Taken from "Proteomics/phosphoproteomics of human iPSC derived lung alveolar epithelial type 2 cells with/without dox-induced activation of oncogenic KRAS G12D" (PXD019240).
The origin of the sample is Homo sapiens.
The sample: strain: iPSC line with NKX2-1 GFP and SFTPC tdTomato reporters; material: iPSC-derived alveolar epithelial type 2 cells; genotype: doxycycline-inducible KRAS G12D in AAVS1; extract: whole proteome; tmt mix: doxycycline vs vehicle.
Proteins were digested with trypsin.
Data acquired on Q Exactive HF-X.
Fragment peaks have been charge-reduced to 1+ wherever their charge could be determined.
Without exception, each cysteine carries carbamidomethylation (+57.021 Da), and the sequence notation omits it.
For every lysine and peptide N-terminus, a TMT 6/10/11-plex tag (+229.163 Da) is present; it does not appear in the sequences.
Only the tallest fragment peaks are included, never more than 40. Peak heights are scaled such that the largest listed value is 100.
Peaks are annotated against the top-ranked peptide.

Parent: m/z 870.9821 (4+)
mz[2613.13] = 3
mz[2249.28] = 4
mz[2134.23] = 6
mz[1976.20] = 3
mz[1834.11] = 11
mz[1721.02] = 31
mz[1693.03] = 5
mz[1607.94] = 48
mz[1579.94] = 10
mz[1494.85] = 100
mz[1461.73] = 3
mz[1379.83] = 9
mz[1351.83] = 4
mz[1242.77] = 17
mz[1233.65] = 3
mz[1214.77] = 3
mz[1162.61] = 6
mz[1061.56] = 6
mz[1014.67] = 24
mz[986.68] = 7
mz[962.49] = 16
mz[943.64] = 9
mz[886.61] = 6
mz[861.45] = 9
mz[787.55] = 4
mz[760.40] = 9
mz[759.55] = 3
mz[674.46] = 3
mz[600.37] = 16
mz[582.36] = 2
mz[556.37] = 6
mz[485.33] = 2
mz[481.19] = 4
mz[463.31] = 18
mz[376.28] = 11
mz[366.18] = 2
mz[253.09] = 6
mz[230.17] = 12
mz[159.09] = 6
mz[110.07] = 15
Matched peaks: y1 +K 376.28 | y2 +S 463.31 | y3 +H 600.37 | y4 +C 760.40 | y5 +T 861.45 | y6 +T 962.49 | y7 +V 1061.56 | y8 +T 1162.61 | y9 +A 1233.65 | y11 +NN 1461.73 | b2 +SK 674.46 | b3 +I 787.55 | b4 +V 886.61 | b5 +G 943.64 | b6 +A 1014.67 | b7++ +P 556.37 | b8 +M 1242.77 | b9 +H 1379.83 | b10 +D 1494.85 | b11 +L 1607.94 | b12 +L 1721.02 | b13 +L 1834.11 | b15 +WN 2134.23 | y3-H2O 582.36 | a3 759.55 | a6 986.68 | a8 1214.77 | a9 1351.83 | a11 1579.94 | a12 1693.03 | internal-HD 253.09 | internal-HDL 366.18 | internal-PMHD 481.19 | Imm-H 110.07 | Imm-W 159.09 | whole tag 230.17
Hits:
#1 SKIVGAPMHDLLLWNNATVTTCHSK | 0.99
Molecular formula: C146[13C]12H257N38[15N]3O42S2; Theoretical neutral mass: 3479.8990 Da; Precursor error: +0.1 ppm; Source protein: C-1-tetrahydrofolate synthase, cytoplasmic (MTHFD1, P11586); Location: 174-198; Observed mass: 3479.899 Da; Residues the ladder does not order: S1-K2